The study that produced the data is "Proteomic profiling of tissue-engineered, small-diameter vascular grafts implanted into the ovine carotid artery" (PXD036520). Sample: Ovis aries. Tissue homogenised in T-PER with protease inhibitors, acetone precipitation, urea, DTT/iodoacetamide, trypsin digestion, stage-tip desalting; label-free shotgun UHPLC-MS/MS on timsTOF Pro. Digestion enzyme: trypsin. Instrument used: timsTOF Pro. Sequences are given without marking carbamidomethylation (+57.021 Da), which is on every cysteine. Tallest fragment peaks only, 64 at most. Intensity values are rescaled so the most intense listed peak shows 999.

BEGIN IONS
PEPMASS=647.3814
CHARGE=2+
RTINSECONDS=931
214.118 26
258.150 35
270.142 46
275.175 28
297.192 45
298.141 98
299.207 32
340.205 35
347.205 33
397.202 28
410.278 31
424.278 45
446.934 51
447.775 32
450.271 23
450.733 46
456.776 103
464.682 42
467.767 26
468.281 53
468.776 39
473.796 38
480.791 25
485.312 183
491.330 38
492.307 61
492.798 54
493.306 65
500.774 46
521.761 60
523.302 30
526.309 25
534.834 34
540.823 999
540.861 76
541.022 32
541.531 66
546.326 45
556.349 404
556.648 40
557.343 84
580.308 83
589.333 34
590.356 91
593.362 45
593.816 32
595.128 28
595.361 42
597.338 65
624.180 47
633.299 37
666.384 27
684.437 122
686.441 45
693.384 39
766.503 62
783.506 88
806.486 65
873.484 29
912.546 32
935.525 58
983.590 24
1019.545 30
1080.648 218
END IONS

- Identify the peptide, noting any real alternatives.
  NVPAEVKAPLQK
Conf.: secure

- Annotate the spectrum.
  214.118	b2
275.175	y2
297.192	int. KAP
298.141	int. PAE
299.207	int. VKA
410.278	int. KAPL
447.775	y8-H2O++
456.776	y8++
468.281	y4-NH3
485.312	y4
492.307	y9++
540.823	y10++
556.349	y5
590.356	y11++
684.437	y6
783.506	y7
912.546	y8
983.590	y9
1080.648	y10

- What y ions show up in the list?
  y2, y4, y5, y6, y7, y8, y9, y10 and y11.

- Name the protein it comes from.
  Apoptosis-associated speck-like protein containing a CARD (JEQ12_012549, A0A6P3EGG6), residues 96 to 107.